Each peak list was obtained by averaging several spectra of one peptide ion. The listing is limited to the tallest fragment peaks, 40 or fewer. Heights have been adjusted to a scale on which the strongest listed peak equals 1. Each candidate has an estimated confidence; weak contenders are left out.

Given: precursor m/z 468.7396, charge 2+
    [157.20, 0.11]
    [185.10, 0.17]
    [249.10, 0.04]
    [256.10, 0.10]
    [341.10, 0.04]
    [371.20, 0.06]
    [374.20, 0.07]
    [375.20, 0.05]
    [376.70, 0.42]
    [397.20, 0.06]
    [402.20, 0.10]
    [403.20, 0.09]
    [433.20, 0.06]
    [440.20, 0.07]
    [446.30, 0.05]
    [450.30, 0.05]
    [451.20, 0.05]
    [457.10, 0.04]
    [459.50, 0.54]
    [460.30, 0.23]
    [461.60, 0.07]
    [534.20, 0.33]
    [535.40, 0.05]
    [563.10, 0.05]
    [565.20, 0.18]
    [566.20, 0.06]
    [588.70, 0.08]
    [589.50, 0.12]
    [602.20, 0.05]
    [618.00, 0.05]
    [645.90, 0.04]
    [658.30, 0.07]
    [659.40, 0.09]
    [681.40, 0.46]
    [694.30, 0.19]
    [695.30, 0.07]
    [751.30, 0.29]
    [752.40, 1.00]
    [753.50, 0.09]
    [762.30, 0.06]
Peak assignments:
y3: 374.20
y4: 534.20
y5: 681.40
y5^2+: 341.10
y6: 752.40
y6^2+: 376.70
y7^2+: 433.20
b2: 185.10
b3: 256.10
b5: 563.10
b7: 762.30
a2: 157.20
precursor-18^2+: 459.50
y6 13C: 753.50
Best match: ALAFC[Carbamidomethyl]QAR
Confidence in the match: confident
Formula: C40H65N13O11S; Monoisotopic mass: 935.4647 Da; Intensity explained: 60%; Protein match: Ypt/Rab-type GTPase ypt7 (ypt7, O94655); Position in protein: 141-148; Protein's organism: Schizosaccharomyces pombe; Order not fixed by the main ion series: Q6-A7

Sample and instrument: The biological material was derived from Schizosaccharomyces pombe. Dissociation method: CID. Expect fragment mass errors of up to 0.5 m/z.